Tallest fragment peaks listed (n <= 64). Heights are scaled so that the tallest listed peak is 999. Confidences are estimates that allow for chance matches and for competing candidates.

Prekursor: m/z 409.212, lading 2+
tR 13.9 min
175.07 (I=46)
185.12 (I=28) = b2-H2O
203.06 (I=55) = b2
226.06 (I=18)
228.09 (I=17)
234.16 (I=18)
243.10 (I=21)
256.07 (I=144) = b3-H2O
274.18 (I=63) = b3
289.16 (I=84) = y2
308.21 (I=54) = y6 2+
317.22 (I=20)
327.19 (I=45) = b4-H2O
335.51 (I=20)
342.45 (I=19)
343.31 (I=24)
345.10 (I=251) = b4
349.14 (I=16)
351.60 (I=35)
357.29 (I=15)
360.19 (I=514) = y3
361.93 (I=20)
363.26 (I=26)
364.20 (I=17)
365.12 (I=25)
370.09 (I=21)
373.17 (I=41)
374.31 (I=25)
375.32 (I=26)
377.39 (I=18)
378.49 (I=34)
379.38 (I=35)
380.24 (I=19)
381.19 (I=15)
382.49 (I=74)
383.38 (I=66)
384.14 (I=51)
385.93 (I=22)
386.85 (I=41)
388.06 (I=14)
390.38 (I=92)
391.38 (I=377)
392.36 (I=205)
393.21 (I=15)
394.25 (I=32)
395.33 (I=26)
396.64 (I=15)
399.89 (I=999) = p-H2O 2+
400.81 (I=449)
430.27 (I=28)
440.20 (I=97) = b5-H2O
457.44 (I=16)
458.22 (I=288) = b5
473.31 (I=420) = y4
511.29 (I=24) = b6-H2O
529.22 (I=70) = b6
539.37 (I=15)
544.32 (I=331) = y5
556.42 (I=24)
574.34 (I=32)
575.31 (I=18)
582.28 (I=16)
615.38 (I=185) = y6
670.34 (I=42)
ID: DSAALANR (99%)
Modifications: none
Molecular formula: C32H56N12O13
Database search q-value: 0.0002
Source protein: Beta-lactamase domain protein (JK351_02025, A0A8T5CU79)
Residues: 78-85
Species: Haloferax volcanii

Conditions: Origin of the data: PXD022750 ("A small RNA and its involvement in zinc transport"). Sample organism: Haloferax volcanii. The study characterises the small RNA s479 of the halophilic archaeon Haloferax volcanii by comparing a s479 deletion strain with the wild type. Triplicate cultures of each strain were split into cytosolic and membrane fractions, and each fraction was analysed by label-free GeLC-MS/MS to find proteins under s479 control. Sample conditions: strain: H66; genotype: wild type; material: cells; extract: cytosolic fraction; medium: Hv-Ca medium with uracil; time: exponential phase (OD650 0.6-0.74). The protease here was trypsin. The peptide ions were fragmented by CID; the mass spectrometer was LTQ Orbitrap Velos. MS2 resolution: low (0.5 m/z tolerance).